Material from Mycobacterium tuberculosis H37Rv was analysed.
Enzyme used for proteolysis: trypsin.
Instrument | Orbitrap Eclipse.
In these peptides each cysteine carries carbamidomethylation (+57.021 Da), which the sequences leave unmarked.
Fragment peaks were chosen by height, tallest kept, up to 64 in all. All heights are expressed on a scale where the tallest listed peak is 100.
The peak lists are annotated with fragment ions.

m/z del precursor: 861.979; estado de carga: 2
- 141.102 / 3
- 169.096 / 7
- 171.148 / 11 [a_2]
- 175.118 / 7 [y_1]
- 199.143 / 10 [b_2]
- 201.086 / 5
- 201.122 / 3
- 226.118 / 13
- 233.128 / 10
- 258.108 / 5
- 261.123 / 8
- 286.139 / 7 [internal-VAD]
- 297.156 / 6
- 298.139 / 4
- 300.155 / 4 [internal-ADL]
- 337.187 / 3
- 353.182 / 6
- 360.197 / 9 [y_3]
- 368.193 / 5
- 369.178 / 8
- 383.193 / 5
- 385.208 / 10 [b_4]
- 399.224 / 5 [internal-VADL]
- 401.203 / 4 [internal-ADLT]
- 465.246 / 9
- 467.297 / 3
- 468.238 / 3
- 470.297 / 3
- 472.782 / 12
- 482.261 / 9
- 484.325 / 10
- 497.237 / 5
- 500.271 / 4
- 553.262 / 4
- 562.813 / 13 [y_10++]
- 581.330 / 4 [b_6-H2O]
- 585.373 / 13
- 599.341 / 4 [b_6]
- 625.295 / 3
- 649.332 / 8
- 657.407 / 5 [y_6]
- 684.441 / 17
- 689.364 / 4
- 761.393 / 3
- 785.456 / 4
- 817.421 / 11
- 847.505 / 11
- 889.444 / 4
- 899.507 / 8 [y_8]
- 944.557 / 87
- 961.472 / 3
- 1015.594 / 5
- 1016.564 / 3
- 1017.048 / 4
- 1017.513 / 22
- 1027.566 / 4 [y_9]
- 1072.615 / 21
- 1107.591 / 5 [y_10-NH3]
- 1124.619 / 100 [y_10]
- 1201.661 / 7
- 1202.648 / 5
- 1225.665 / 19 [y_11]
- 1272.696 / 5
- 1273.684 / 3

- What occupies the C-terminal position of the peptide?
  Arginine, symbol R.

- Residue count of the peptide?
  16 residues in total.

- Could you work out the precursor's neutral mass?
  The calculation (m/z − 1.00728) × 2 returns 1721.943 Da.

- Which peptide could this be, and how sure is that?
  VVADLTPQNQALLNAR
Probability: 0.99
Likely also present: AEPAPSPPAAQPAGAAEGAPYVTPLVR (3+), giving 201.086 b_2; 298.139 b_3; 369.178 b_4; 484.325 y_4; 553.262 b_6; 585.373 y_5; 684.441 y_6; 847.505 y_7; 889.444 b_10; 944.557 y_8; 1015.594 y_9; 1072.615 y_10; 1201.661 y_11; 1272.696 y_12